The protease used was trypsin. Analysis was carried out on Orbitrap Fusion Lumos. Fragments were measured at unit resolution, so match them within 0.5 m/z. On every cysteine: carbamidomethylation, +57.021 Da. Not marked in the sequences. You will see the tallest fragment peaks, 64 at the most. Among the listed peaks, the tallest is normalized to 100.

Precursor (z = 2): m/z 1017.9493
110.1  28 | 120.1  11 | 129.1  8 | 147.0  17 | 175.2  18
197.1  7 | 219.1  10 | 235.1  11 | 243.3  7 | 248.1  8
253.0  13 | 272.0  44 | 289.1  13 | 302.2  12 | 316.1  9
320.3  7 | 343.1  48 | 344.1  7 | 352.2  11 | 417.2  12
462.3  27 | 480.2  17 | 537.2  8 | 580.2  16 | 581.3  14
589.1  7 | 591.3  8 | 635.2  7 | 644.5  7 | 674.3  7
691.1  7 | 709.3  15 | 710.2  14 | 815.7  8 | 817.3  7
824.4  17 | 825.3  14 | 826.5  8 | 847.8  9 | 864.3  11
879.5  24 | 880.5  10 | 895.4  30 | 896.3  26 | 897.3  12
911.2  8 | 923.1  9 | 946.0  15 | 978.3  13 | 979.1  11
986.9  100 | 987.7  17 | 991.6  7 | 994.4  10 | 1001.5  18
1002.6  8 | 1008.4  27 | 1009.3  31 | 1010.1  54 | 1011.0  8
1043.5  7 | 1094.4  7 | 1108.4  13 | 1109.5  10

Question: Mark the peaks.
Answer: y1 = 175.2, y2 = 289.1, y3 = 417.2, y4 = 580.2, y5 = 709.3, y6 = 824.4, y7 = 895.4, y8 = 1008.4, b2 = 219.1, b3 = 320.3, y8-NH3 = 991.6, b3-H2O = 302.2, b6-H2O = 635.2, b8-NH3 = 911.2

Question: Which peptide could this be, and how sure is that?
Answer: FATEGM(ox)M(ox)QVLADEYQNR
Probability: 0.99